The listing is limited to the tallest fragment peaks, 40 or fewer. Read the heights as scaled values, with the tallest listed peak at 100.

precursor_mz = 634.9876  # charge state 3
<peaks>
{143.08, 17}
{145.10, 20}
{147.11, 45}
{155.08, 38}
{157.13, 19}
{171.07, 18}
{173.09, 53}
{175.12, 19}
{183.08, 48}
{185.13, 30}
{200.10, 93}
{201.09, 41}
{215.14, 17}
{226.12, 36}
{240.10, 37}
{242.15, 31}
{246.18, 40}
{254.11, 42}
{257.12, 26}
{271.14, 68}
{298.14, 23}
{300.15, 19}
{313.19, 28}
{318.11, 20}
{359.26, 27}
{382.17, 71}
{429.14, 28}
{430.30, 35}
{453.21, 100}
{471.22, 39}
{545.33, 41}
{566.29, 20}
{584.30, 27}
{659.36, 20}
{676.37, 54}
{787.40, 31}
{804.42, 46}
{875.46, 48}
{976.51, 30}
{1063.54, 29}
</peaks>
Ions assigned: 453.21 (b5-H2O), 200.10 (internal-AQ), 382.17 (b4-H2O), 271.14 (internal-AAQ), 676.37 (y6), 173.09 (a2), 183.08 (b2-H2O), 875.46 (y8), 804.42 (y7), 147.11 (y1), 254.11 (b3-H2O), 201.09 (b2), 545.33 (y5), 246.18 (y2), 471.22 (b5), 430.30 (y4), 242.15 (internal-LQ), 787.40 (y7-NH3), 185.13 (internal-AL), 976.51 (y9), 1063.54 (y10), 313.19 (internal-QAL), 359.26 (y3), 584.30 (b6), 257.12 (internal-QQ), 318.11 (internal-MDA), 566.29 (b6-H2O), 157.13 (internal-AL-CO), 300.15 (internal-DAL), 143.08 (internal-AA)
Proposed peptides:
1. EAAQALQQSTAQMDALVK	0.99
Formula: C79H135N23O29S | Precursor error: -5.6 ppm | Explained intensity: 83% | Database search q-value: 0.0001 | From protein: Uncharacterized protein (NITMOv2_0848, A0A0K2G8J3) | Position in protein: 41-58 | Observed mass: 1901.941 Da | Stretches of unproven order: E1-A2, A3-A5

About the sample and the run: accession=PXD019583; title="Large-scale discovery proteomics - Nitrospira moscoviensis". The sample material stems from Nitrospira moscoviensis. Recorded for this sample: run type: fraction series; strain: M-1; genome: NZ_CP011801.1; material: cells; medium: NOB mineral salts medium with nitrite; setting: membrane bioreactor, steady state; extract: soluble protein fraction, high pH reversed-phase fractionated; fraction: high pH fraction 4. Proteolytic enzyme: trypsin. Data were collected on Q Exactive.